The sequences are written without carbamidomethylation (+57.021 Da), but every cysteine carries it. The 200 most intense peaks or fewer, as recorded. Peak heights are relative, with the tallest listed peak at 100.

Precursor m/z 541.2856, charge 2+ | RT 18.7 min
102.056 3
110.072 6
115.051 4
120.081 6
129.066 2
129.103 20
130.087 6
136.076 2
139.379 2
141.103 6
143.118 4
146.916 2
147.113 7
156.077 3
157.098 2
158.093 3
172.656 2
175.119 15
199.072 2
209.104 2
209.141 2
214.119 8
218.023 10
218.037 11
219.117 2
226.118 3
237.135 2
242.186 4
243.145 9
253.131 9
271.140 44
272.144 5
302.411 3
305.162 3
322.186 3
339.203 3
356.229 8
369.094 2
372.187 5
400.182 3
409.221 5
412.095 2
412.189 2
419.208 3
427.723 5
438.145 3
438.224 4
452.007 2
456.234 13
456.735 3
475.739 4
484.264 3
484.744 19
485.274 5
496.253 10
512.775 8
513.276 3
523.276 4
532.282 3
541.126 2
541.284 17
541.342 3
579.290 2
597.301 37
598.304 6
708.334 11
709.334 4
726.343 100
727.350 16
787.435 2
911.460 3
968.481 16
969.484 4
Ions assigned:
mz,ion
175.119,y1
322.186,y2
409.221,y3
496.253,y4
597.301,y5
726.343,y6
968.481,y7
484.744,y7^2+
356.229,b2
485.274,b3
158.093,y1-17
305.162,y2-17
579.290,y5-18
708.334,y6-18
475.739,y7-18^2+
339.203,b2-17
532.282,p-18^2+
541.284,p^2+
372.187,internal K[+114.0429]E
102.056,Imm-E
120.081,Imm-F
598.304,y5 13C
709.334,y6-18 13C
727.350,y6 13C
969.484,y7 13C
Peptide matches:
1) LK[+114.0429]ETSSFR (prob. 0.99)
Modifications: a diglycine remnant of ubiquitin on K2
Formula: C46H76N14O16
Calculated mass: 1080.5564 Da
Error: +0.3 ppm
Bonds covered: 7 of 7
From protein: Microtubule-actin cross-linking factor 1, isoforms 1/2/3/4/5 (MACF1, Q9UPN3)
Protein positions: 668-675
Organism: Homo sapiens
Measured neutral mass: 1080.557 Da

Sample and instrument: In terms of species, the sample is from Homo sapiens. Experimental condition: strain: U2OS; material: cells; treatment: MG132 (proteasome inhibitor); dose: 10 µM; time: 4 h; medium: DMEM with 10% fetal bovine serum; extract: diGly (K-ε-GG) antibody enrichment; fraction: pool P1. Digested with trypsin. Spectra were recorded on Q Exactive using HCD fragmentation.